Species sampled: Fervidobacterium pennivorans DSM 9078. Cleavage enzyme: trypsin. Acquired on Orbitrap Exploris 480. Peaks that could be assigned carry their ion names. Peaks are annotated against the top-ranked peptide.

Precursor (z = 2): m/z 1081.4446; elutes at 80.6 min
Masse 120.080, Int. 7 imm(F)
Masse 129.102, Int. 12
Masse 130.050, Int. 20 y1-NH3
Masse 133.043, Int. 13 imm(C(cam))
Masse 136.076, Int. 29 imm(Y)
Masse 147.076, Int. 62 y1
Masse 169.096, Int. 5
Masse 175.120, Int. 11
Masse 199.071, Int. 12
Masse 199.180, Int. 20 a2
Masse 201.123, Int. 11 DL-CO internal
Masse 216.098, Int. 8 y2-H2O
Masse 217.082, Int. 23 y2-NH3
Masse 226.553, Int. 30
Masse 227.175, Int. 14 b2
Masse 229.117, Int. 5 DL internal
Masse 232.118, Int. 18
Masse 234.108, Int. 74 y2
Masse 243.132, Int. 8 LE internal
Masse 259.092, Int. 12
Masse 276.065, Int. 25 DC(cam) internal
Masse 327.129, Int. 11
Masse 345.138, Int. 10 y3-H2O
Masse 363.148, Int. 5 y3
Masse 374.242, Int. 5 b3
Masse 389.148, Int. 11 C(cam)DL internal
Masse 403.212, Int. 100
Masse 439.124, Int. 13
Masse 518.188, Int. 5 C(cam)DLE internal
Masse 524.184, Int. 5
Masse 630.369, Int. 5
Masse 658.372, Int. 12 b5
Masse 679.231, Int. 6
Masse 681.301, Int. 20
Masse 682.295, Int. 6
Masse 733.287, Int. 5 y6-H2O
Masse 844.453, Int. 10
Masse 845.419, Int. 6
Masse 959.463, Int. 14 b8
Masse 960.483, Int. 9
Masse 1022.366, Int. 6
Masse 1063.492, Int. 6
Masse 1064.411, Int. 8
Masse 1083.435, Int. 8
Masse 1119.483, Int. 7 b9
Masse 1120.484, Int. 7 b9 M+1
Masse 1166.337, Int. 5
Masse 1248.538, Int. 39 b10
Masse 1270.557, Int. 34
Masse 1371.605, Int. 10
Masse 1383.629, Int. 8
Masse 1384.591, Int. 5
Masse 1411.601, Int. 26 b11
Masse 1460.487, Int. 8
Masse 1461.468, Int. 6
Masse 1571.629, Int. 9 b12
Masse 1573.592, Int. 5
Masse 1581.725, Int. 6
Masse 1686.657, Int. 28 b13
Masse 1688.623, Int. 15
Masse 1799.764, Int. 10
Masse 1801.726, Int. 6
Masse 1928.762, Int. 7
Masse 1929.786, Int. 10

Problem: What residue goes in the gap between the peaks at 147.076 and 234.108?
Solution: The distance between the peaks is 87.032, which fits the residue mass of serine (S), 87.032.

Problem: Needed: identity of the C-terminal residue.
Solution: Glutamine (Q)

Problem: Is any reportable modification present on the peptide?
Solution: Yes, namely carbamidomethylation on C9 and carbamidomethylation on C12.

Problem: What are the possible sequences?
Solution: LIFFHGEDC(cam)EYC(cam)DLESQ
P(correct): 0.99

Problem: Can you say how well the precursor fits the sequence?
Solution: The expected m/z is 1081.4457, making the error -1.0 ppm.

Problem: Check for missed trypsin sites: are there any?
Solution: There are none.

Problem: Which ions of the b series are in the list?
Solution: b2, b3, b5, b8, b9, b10, b11, b12 and b13.

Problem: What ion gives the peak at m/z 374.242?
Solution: It is b3 at m/z 374.242: the first 3 residues (LIF), charge 1+.